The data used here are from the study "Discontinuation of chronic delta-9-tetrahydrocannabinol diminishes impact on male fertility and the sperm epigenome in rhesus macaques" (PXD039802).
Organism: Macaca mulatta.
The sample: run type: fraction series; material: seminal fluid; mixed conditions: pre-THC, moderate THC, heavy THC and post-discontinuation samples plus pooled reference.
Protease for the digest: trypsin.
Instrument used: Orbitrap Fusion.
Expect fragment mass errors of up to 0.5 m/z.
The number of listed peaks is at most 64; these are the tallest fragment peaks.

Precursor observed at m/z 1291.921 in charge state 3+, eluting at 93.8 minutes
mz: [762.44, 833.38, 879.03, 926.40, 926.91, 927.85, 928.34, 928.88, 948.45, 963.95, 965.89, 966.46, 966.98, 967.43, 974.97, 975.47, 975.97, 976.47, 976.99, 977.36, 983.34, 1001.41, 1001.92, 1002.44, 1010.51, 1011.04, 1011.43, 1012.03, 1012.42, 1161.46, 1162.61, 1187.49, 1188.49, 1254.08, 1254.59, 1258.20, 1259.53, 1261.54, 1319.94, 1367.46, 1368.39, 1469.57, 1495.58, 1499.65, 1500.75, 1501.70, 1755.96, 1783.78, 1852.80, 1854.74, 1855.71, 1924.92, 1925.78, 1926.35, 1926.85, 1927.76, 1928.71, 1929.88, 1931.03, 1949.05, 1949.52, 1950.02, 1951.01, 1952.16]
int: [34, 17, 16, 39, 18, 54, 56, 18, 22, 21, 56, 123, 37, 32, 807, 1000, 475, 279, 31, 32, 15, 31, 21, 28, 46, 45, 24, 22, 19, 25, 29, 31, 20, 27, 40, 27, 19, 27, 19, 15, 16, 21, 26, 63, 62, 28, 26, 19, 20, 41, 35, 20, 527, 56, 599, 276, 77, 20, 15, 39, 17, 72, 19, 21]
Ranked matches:
* [+304.2071]-DPEC[+57.0215]SWC[+57.0215]QGAC[+57.0215]QAAPPPGTPLGAC[+57.0215]PAASC[+57.0215]LGLGR [0.90]
Mods: a TMTpro tag on the N-terminus, carbamidomethylation on C4, carbamidomethylation on C7, carbamidomethylation on C11, carbamidomethylation on C24 and carbamidomethylation on C29
Monoisotopic mass: 3872.7486 Da
Cleavages seen: 9 of 33
Measured neutral mass: 3872.741 Da
Residues whose order the peaks leave open: D1-Q8, G9-A10, C11-A13, P16-T19, P20-A23, C24-A26, S28-R34
Peak assignments: y7 = 762.44; y8 = 833.38; y19^2+ = 926.40; y20-NH3^2+ or y20-H2O^2+ = 966.46; y20^2+ = 975.47; y21^2+ = 1010.51; y11 = 1161.46; y26^2+ = 1254.08; b10 = 1495.58; y15 = 1499.65; y15 13C = 1500.75; b13 = 1854.74; b13 13C = 1855.71; b14 = 1925.78; y20 = 1949.05